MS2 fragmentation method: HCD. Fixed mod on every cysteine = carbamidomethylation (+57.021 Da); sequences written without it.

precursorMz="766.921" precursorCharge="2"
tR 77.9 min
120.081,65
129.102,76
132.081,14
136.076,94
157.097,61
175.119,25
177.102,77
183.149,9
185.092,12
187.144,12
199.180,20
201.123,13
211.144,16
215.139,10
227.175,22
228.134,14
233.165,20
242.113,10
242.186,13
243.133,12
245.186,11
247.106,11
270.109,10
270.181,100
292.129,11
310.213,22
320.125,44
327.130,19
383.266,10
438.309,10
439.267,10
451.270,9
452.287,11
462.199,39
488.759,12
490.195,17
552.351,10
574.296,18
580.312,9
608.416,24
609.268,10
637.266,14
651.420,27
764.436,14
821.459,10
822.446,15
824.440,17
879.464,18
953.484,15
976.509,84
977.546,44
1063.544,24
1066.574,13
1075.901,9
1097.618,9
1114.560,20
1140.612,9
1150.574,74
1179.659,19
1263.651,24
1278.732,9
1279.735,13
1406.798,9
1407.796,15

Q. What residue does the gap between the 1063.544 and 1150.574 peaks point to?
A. That is a gap of 87.030, so it matches serine (S) (residue mass 87.032).

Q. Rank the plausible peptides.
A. (+43.01)-LLLSSPGLEELYR
How sure: secure, 99%
Could also be: none

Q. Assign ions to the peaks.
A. 270.181: b2, 136.076: immonium Y, 976.509: y8, 129.102: a1, 1150.574: y10, 157.097: b1, 175.119: y1, 1263.651: y11, 1063.544: y9, 227.175: internal LL, 199.180: internal LL-CO, 879.464: y7, 822.446: y6, 201.123: internal LS, 242.186: a2, 185.092: internal SP, 243.133: internal LE, 488.759: y8++, 452.287: b4-H2O, 215.139: internal LE-CO, 383.266: b3, 242.113: internal SPG, 451.270: y3, 580.312: y4

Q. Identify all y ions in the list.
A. y1, y3, y4, y6, y7, y8, y9, y10 and y11.